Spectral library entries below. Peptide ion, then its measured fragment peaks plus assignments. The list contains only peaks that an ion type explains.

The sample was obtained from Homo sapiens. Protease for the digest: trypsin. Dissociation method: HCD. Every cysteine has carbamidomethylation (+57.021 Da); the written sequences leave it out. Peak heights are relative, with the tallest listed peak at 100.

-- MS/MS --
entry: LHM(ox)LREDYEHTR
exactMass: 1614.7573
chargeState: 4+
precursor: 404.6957
"M/Z","int","label"
"102.056","11.1","imm(E)"
"110.072","100.0","imm(H)"
"136.076","8.1","imm(Y)"
"175.119","16.1","y1"
"207.117","14.6","y3++"
"223.156","11.6","a2"
"251.151","33.1","b2"
"276.167","32.3","y2"
"376.425","37.7","y11++++"
"376.676","22.1","y11++++ M+1"
"388.697","7.9","p-CH4SO++++"
"413.226","31.7","y3"
"455.879","29.9","y10+++"
"501.565","70.9","y11+++"
"542.269","16.3","y4"
"609.796","6.5","y9++"
"683.315","16.6","y10++"
Est. probability: 0.99

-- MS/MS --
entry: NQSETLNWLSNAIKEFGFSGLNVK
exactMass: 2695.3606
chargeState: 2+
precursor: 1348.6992
"M/Z","int","label"
"226.082","26.5","b2-NH3"
"243.108","100.0","b2"
"312.131","20.4","b3-H2O"
"330.142","27.8","b3"
"343.199","32.5","y3-NH3"
"360.223","59.2","y3"
"386.205","28.8","int LSNA"
"441.173","34.4","b4-H2O"
"459.184","22.2","b4"
"473.309","23.9","y4"
"530.330","42.0","y5"
"542.218","38.7","b5-H2O"
"560.232","30.3","b5"
"617.362","48.9","y6"
"655.308","25.5","b6-H2O"
"656.291","18.4","b6-NH3"
"673.318","21.6","b6"
"764.432","19.7","y7"
"821.451","56.5","y8"
"968.518","45.7","y9"
"973.445","20.1","b8"
"1079.560","21.7","y10-H2O"
"1097.558","48.8","y10"
"1208.651","22.8","y11-NH3"
"1225.651","64.6","y11"
"1338.751","29.3","y12"
"1409.788","30.2","y13"
"1610.854","55.6","y15"
"1611.856","85.8","y15 M+1"
"1723.965","33.9","y16"
Est. probability: 0.90